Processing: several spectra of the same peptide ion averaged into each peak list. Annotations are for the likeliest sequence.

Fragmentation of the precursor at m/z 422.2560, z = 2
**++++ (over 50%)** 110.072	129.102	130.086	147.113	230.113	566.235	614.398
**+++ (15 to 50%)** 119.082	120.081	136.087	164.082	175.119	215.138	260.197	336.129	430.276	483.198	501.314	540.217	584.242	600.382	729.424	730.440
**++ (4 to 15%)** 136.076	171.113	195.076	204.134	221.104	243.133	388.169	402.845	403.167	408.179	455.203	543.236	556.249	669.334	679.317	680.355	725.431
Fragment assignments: 175.119 [y1], 230.113 [b2], 430.276 [y4], 501.314 [y5], 614.398 [y6], 725.431 [y7-NH3]
Call: TQLAALAR
Posterior probability: 0.99
Modifications: none | Molecular formula: C36H66N12O11 | Calculated mass: 842.4974 Da | Explained intensity: 22% | Cleavages seen: 4 of 7 | Species: Escherichia coli | Order not shown by the fragments: T1-Q2, A5-A7

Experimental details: Taxon: Escherichia coli. Fragmentation type: HCD.